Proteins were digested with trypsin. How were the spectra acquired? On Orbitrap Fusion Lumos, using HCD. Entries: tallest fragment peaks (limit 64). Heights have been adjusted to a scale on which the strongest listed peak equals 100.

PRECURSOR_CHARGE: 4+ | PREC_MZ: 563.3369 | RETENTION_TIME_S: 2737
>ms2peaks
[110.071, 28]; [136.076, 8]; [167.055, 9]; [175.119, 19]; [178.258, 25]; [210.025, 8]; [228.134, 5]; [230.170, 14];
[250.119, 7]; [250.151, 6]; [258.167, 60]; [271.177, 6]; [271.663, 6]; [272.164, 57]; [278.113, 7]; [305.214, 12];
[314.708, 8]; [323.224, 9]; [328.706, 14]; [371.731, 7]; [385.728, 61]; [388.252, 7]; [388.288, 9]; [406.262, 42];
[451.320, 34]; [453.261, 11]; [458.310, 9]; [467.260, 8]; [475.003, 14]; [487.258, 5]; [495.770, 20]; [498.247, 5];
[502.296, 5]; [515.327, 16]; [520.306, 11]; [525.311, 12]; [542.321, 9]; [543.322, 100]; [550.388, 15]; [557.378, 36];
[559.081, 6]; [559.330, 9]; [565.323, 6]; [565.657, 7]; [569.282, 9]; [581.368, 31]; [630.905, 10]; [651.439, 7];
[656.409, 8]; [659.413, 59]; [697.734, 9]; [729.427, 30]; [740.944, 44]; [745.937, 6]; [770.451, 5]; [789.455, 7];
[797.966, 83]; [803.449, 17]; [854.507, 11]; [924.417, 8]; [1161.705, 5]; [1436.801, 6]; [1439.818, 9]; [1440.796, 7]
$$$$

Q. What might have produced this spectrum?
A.
  [+304.2071]-THINYGVK[+304.2071]GDVAVIR (secure, 99%)

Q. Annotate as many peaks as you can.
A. H immonium = 110.071, Y immonium = 136.076, y_1+ = 175.119, int IN = 228.134, int NY-CO = 250.119, y_2-NH3+ = 271.177, b_2++ = 272.164, int NY = 278.113, cleaved tag = 305.214, b_3++ = 328.706, b_4++ = 385.728, b_1+ = 406.262, y_4+ = 458.310, b_5++ = 467.260, b_6-NH3++ = 487.258, b_6++ = 495.770, a_2+ = 515.327, b_2-H2O+ = 525.311, b_2+ = 543.322, y_5+ = 557.378, prec-NH3++++ = 559.081, prec-NH3++++ iso1 = 559.330, b_10+++ = 565.323, b_10+++ iso1 = 565.657, y_8++ = 581.368, y_9++ = 630.905, b_3+ = 656.409, y_10++ = 659.413, y_7+ = 729.427, y_11++ = 740.944, b_4+ = 770.451, y_12-NH3++ = 789.455, y_12++ = 797.966, y_13++ = 854.507

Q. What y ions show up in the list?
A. y1, y4, y5, y7, y8, y9, y10, y11, y12 and y13.

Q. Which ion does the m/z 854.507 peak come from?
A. m/z 854.507 is due to y_13++, that is, the last 13 residues (INYGVKGDVAVIR), charge 2+.

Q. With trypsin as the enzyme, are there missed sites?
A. 1 altogether: after K8.

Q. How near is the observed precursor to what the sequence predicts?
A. Theory gives m/z 563.3358; the error is then +1.9 ppm.